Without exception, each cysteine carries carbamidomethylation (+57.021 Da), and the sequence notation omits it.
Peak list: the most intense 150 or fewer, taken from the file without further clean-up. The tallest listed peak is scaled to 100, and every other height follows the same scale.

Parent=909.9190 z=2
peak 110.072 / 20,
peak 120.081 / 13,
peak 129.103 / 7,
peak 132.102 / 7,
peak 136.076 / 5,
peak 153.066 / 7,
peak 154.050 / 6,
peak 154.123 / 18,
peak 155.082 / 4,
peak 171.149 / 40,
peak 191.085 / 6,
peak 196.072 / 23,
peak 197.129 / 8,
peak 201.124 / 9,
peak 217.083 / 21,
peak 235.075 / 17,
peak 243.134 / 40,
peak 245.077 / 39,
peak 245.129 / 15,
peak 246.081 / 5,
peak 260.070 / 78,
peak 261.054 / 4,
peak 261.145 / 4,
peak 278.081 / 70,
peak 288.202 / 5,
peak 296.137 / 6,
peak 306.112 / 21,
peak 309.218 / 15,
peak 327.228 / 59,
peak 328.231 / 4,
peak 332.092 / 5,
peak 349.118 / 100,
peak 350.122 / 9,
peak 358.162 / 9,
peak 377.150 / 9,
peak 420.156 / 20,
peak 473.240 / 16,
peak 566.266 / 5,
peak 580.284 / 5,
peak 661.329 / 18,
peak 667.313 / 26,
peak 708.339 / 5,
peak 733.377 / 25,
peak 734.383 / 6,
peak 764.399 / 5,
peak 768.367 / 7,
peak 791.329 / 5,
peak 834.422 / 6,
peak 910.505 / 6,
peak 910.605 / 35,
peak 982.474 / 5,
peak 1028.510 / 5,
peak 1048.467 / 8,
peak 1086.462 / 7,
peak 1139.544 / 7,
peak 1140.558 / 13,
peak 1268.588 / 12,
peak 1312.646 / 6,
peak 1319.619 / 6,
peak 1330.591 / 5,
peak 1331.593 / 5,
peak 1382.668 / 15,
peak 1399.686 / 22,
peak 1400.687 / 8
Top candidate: (+43.01)-SM(+15.99)AASGNLGHTPFLDEL [0.90]
Modified residues: carbamylation on the N-terminus and oxidation on M2 | Chemical formula: C77H119N21O28S | Theoretical neutral mass: 1817.8254 Da | Mass error: -1.1 ppm | Matched intensity: 58% | Organism: Mus musculus | Residues the ladder does not order: S1-M2, G6-L8, G9-H10, P12-F13, L14-D15
Annotation: 349.12 = b3; 260.07 = b2-18; 278.08 = b2; 243.13 = y2-18; 245.08 = internal DE; 733.38 = y6; 1399.69 = y13; 217.08 = internal DE-28; 420.16 = b4; 110.07 = Imm-H; 473.24 = internal PFLD; 245.13 = internal PF; 1382.67 = y13-17; 120.08 = Imm-F; 358.16 = y3-18; 377.15 = internal M(+15.99)AAS; 350.12 = b3 isotope; 1400.69 = y13 isotope; 1086.46 = b11; 132.10 = y1; 296.14 = internal GHT; 1312.65 = y12; 834.42 = y7; 734.38 = y6 isotope; 1331.59 = b13 isotope; 1330.59 = b13; 1028.51 = y9; 791.33 = b8; 246.08 = internal DE isotope; 261.15 = y2

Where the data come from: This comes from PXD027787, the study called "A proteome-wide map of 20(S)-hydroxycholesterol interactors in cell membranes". Species sampled: Mus musculus. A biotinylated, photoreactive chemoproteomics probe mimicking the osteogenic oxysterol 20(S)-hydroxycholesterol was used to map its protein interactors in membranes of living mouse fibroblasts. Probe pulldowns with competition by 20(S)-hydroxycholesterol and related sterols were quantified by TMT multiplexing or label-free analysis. Sample conditions: strain: NIH3T3; material: cell lysate; extract: biotinylated 20(S)-hydroxycholesterol probe pulldown. The protease here was trypsin. Dissociation method: HCD.